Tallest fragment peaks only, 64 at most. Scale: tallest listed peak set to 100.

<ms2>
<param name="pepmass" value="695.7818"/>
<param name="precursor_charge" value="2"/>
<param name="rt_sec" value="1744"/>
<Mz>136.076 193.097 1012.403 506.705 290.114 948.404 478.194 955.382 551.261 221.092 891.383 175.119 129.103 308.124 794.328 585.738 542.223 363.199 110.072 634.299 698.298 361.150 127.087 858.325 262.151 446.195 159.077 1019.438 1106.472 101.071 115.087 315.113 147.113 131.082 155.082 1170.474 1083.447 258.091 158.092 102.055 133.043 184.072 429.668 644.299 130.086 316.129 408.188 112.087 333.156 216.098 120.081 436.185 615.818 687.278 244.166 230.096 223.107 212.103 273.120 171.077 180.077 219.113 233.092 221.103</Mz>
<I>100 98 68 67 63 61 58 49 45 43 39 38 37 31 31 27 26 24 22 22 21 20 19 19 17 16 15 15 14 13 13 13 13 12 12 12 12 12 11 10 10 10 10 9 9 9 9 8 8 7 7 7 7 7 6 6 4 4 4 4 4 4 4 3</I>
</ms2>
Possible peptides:
#1 GYSAGPC[Carbamidomethyl]M[Oxidation]GMTSR 0.99
Chemical formula: C54H87N17O20S3
Monoisotopic mass: 1389.5475 Da
Precursor error: +1.1 ppm
Bond coverage: 10 of 12
Protein: Protein AMBP (AMBP, P02760)
Protein positions: 234-246
Measured neutral mass: 1389.549 Da
Order taken from the database: G1-Y2, G9-M10
Ion assignments: 112.087 is imm(R-NH3), 127.087 is internal GP-CO, 131.082 is internal SA-CO, 133.043 is imm(C(cam)), 136.076 is imm(Y), 155.082 is internal GP, 158.092 is y_1-NH3+, 159.077 is internal SA, 175.119 is y_1+, 193.097 is a_2+, 216.098 is internal SAG, 221.092 is b_2+, 230.096 is internal PC[Carbamidomethyl]-CO, 258.091 is internal PC[Carbamidomethyl], 262.151 is y_2+, 290.114 is b_3-H2O+, 308.124 is b_3+, 315.113 is internal GPC[Carbamidomethyl], 361.150 is b_4-H2O+, 363.199 is y_3+, 408.188 is a_5+, 429.668 is y_7++, 436.185 is b_5+, 446.195 is y_8-CH4SO++, 478.194 is y_8++, 506.705 is y_9++, 542.223 is y_10++, 551.261 is y_5+, 585.738 is y_11++, 634.299 is y_6-CH4SO+, 698.298 is y_6+, 794.328 is y_7-CH4SO+, 858.325 is y_7+, 891.383 is y_8-CH4SO+, 948.404 is y_9-CH4SO+, 955.382 is y_8+, 1012.403 is y_9+, 1019.438 is y_10-CH4SO+, 1083.447 is y_10+, 1106.472 is y_11-CH4SO+, 1170.474 is y_11+

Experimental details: The sample under study is from Homo sapiens. Precursors were fragmented using HCD.